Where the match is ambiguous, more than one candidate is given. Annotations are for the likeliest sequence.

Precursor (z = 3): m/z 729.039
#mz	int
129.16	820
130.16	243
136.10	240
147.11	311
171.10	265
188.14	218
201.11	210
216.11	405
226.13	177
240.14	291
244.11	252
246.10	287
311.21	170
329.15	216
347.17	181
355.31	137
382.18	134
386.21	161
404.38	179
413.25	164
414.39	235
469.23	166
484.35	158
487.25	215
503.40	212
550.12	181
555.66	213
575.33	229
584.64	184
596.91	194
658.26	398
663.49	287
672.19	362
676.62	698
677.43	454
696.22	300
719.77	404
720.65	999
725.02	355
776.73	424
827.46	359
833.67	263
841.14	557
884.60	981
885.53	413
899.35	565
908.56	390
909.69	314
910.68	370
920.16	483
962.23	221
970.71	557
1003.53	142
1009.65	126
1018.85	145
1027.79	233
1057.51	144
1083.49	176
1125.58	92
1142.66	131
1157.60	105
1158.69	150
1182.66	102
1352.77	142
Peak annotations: 147.11 -> y(1) +K | 311.21 -> y(6)^2+ | 1142.66 -> y(11) | 1352.77 -> y(13) +PL | 676.62 -> y(13)^2+ | 720.65 -> y(14)^2+ +S | 776.73 -> y(15)^2+ +L | 841.14 -> y(17)^2+ +GA | 884.60 -> y(18)^2+ +S | 920.16 -> y(19)^2+ +A | 970.71 -> y(20)^2+ +T | 1027.79 -> y(21)^2+ +N | 246.10 -> b(2) +MN | 347.17 -> b(3) +T | 833.67 -> b(17)^2+ | 129.16 -> y(1)-H2O | 1125.58 -> y(11)-NH3 | 329.15 -> b(3)-H2O | 487.25 -> b(5)-H2O
Best hit: MNTASGALSPLPRPNGTANSTK, probability 0.99
PTMs: none | Chemical formula: C90H153N29O32S | Cleavages seen: 12 of 21 | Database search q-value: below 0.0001 | Measured neutral mass: 2184.095 Da | Order not fixed by the main ion series: G6-A7, P10-L11, P12-G16, A18-T21

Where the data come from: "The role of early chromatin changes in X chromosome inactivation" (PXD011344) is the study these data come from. Sample: Mus musculus. Experimental condition: strain: TX1072 female embryonic stem cell line or derived clone; material: embryonic stem cell nuclear extract; extract: anti-FLAG immunoprecipitation, on-bead digest. Proteolysis was carried out with trypsin. Acquired on Orbitrap Fusion with HCD. Fragments were measured at unit resolution, so match them within 0.5 m/z.